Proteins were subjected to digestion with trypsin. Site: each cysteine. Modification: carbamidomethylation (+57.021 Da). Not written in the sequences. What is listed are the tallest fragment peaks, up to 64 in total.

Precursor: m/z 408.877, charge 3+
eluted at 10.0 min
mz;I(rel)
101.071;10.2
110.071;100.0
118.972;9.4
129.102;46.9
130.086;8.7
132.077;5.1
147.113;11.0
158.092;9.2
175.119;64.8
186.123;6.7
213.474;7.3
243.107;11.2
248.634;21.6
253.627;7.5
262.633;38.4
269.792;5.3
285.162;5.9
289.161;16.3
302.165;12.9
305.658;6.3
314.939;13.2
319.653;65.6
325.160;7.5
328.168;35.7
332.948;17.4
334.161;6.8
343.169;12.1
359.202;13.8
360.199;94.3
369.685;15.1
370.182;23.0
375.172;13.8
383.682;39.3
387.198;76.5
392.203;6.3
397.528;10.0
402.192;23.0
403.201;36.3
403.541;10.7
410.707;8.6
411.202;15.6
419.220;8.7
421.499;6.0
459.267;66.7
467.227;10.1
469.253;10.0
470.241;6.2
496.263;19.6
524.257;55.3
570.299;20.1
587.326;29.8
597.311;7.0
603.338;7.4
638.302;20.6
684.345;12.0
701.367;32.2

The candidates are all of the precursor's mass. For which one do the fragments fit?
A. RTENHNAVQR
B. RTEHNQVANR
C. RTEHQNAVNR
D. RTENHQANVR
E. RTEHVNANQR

B

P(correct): 99%
Ion assignments:
- 101.071: immonium Q
- 110.071: immonium H
- 158.092: y1-NH3
- 175.119: y1
- 243.107: int(NQ)
- 253.627: b4-H2O++
- 262.633: b4++
- 289.161: y2
- 319.653: b5++
- 343.169: y3-NH3
- 359.202: a3
- 360.199: y3
- 375.172: b6-NH3++
- 383.682: b6++
- 387.198: b3
- 403.201: p-NH3+++
- 411.202: y7-NH3++
- 459.267: y4
- 496.263: a4
- 524.257: b4
- 570.299: y5-NH3
- 587.326: y5
- 638.302: b5
- 684.345: y6-NH3
- 701.367: y6